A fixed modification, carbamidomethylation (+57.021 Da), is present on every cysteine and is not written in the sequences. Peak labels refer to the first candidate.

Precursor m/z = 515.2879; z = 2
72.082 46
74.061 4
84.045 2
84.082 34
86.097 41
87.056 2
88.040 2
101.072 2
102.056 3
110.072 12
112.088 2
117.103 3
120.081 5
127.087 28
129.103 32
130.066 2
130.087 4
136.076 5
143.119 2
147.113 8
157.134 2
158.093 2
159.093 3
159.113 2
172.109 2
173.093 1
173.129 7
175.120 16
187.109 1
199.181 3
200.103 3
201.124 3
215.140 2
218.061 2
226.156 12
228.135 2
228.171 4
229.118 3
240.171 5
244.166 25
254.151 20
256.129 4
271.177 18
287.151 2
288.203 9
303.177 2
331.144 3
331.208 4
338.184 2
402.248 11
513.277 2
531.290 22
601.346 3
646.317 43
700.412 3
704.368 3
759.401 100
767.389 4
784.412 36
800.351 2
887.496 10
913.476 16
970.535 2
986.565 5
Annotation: y1+ +R = 175.120, y3+ +GV = 331.208, y4+ +A = 402.248, y5+ +E = 531.290, y6+ +D = 646.317, y7+ +L = 759.401, b2+ +VK[+43.0058] = 271.177, y1-NH3+ = 158.093, y5-H2O+ = 513.277, y8-NH3+ = 913.476, b2-NH3+ = 254.151, int. LD-CO = 201.124, int. AGV = 228.135, int. LD = 229.118, imm V = 72.082, imm E-H2O = 84.045, imm L/I = 86.097, imm D = 88.040, imm E = 102.056, imm R-NH3 = 112.088
Ranked matches: {"VK[+43.0058]LDEAGVR": 0.80, "[+43.0058]-VKLDEAGVR": 0.10}
These differ only in where the modification sits.
Species: Enterobacter cloacae; Measured neutral mass: 1028.561 Da

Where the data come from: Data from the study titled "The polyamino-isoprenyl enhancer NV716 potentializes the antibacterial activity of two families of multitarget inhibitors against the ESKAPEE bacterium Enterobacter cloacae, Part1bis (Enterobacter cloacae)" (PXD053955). The sample under study is from Enterobacter cloacae. The sample: strain: ATCC 23355; material: cell lysate; extract: streptavidin enrichment of click-labelled proteins. Proteolysis: trypsin. Note that the instrument was Q Exactive Plus. Fragments with a clear isotope pattern were recalculated as singly charged ions.